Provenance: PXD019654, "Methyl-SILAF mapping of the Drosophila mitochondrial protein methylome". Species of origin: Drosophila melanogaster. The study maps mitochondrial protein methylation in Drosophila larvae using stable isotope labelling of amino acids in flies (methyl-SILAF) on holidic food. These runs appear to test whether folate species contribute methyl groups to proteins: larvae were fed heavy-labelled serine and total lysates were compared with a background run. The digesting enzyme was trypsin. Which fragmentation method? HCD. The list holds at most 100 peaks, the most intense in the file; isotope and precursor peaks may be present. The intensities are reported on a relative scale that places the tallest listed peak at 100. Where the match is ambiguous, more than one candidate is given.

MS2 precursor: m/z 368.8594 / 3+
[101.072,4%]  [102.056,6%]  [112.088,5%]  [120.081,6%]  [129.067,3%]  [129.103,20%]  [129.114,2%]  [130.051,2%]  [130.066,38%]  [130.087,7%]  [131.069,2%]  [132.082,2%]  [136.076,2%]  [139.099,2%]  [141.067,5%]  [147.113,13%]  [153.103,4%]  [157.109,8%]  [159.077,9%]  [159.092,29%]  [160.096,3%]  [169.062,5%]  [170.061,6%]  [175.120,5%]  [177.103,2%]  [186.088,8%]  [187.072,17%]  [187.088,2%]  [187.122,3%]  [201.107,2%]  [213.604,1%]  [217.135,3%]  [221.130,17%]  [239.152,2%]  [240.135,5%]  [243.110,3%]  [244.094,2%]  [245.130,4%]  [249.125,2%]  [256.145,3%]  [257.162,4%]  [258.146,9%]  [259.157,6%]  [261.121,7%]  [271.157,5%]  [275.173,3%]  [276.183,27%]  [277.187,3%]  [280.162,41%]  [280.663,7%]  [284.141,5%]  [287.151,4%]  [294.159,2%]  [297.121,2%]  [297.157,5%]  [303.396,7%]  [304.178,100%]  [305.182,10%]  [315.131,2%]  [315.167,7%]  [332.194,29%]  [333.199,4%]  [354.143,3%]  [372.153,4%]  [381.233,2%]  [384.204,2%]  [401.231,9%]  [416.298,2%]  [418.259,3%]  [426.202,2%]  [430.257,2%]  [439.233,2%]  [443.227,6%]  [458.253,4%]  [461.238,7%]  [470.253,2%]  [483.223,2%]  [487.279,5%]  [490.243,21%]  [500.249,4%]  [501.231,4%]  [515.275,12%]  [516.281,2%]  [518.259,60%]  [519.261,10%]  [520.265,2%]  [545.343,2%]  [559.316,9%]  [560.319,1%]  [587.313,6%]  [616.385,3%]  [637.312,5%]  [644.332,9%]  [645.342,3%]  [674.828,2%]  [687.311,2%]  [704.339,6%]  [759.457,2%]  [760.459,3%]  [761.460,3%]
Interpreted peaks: 304.178 (b2), 518.259 (y5), 159.092 (immonium W), 332.194 (y3), 276.183 (a2), 129.103 (y1-H2O), 187.072 (internal GE), 147.113 (y1), 519.261 (y5+i), 305.182 (b2+i), 559.316 (a4), 258.146 (y2-NH3), 401.231 (b3), 644.332 (b5), 159.077 (internal GE-CO), 186.088 (internal GQ), 461.238 (y4), 130.087 (y1-NH3), 315.167 (y3-NH3), 120.081 (immonium F), 704.339 (y6), 102.056 (immonium E), 587.313 (b4), 443.227 (y4-H2O), 112.088 (immonium R-NH3), 284.141 (internal PW), 169.062 (internal GE-H2O), 287.151 (b2-NH3), 257.162 (y2-H2O), 372.153 (internal GEGQ), 501.231 (y5-NH3), 500.249 (y5-H2O), 333.199 (y3+i), 101.072 (immonium Q), 245.130 (internal FP), 160.096 (immonium W+i), 217.135 (internal FP-CO), 256.145 (internal PW-CO), 277.187 (a2+i), 275.173 (y2), 297.121 (internal EGQ-H2O), 244.094 (internal GEG), 687.311 (y6-NH3), 129.114 (a1), 384.204 (b3-NH3), 520.265 (y5+2i), 315.131 (internal EGQ), 294.159 (b4(2+)), 560.319 (a4+i)
What it could be:
- RFPWGEGQK 99%
Modifications: none
Formula: C51H73N15O13
Calculated monoisotopic mass: 1103.5512 Da
Precursor mass error: +4.6 ppm
Bond coverage: 7 of 8
Precursor neutral mass: 1103.556 Da